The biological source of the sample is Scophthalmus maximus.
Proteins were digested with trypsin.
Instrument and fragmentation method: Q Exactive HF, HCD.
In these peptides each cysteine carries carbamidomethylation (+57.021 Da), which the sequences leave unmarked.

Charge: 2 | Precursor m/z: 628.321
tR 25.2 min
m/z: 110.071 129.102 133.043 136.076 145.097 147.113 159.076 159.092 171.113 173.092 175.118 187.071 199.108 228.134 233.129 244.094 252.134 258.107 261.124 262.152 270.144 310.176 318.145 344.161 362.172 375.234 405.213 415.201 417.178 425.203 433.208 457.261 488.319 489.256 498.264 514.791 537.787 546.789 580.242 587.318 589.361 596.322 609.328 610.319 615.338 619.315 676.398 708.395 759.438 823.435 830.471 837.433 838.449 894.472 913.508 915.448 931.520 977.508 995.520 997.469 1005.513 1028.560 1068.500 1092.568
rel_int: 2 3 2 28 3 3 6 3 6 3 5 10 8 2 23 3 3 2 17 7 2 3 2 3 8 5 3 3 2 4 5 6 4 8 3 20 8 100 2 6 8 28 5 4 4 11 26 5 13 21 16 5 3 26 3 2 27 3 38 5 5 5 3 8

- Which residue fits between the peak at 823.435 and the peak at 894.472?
  The match is alanine (A): gap 71.037, residue mass 71.037.

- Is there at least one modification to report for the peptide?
  Yep: oxidation on M5.

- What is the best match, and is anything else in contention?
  {"YPTAM(+15.99)STLLSR": "very strong, 99%"}

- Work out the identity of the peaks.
  136.076  Y immonium
145.097  internal TA-CO
171.113  internal PT-CO
173.092  internal TA
175.118  y1+
199.108  internal PT
233.129  a2+
252.134  internal PTA-H2O
261.124  b2+
262.152  y2+
270.144  internal PTA
344.161  b3-H2O+
362.172  b3+
375.234  y3+
405.213  a4+
415.201  b4-H2O+
417.178  internal PTAM(+15.99)
433.208  b4+
488.319  y4+
489.256  y9-H2O++
498.264  y9++
514.791  y10-CH4SO++
537.787  y10-H2O++
546.789  y10++
580.242  b5+
589.361  y5+
596.322  precursor-CH4SO++
619.315  precursor-H2O++
676.398  y6+
759.438  y7-CH4SO+
823.435  y7+
830.471  y8-CH4SO+
894.472  y8+
931.520  y9-CH4SO+
977.508  y9-H2O+
995.520  y9+
1092.568  y10+

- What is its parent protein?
  Flavin-containing monooxygenase (SMAX5B_017607, A0A2U9C3Z0), residues 824 to 834; the same sequence is also encoded elsewhere (other genes: 1).

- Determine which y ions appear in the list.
  y1, y2, y3, y4, y5, y6, y7, y8, y9 and y10.

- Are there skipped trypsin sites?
  There are none.

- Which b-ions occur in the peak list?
  b2, b3, b4 and b5.